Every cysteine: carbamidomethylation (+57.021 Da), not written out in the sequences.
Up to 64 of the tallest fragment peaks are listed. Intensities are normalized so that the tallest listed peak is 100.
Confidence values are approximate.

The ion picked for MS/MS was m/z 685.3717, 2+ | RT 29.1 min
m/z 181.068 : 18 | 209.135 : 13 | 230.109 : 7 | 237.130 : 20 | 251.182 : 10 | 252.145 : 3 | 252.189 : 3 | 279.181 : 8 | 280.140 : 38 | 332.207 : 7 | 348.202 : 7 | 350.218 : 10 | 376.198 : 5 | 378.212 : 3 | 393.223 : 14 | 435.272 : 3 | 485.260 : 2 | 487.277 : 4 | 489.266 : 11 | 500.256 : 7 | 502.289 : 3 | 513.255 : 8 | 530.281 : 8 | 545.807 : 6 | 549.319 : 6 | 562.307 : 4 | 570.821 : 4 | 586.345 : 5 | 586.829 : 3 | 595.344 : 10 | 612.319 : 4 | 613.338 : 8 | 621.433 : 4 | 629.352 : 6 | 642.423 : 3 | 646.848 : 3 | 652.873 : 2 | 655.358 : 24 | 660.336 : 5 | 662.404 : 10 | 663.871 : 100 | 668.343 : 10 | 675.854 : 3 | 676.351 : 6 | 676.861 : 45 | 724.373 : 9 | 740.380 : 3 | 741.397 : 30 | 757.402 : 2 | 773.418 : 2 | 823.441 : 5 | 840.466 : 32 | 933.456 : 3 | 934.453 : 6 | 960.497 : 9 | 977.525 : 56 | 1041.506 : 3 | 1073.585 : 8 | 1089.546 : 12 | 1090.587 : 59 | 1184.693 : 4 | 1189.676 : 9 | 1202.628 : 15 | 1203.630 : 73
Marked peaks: y4 500.256, y5 +L 613.338, y6 +Q 741.397, y7 +V 840.466, y8 +H 977.525, y8^2 489.266, y9^2 +L 545.807, y10 +V 1189.676, y10^2 595.344, b2 +(+43.01)-HV 280.140, b3 +L 393.223, b4 +H 530.281, b5 +V 629.352, b6 +Q 757.402, b9^2 +LNR 570.821, y6-NH3 724.373, y7-NH3 823.441, y8-NH3 960.497, y9-NH3 1073.585, y10-NH3^2 586.829, b6-NH3 740.380, b9-NH3^2 562.307, a2 252.145, a4 502.289, p-NH3^2 676.861, int. VLH 350.218
Plausible peptides:
  (+43.01)-HVLHVQLNRPN - 0.99
Modifications: carbamylation on the N-terminus | Elemental formula: C59H96N22O16 | Taxon: Homo sapiens | Order not fixed by the main ion series: N8-R9, P10-N11

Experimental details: The sample is from Homo sapiens. Fragmentation type: HCD.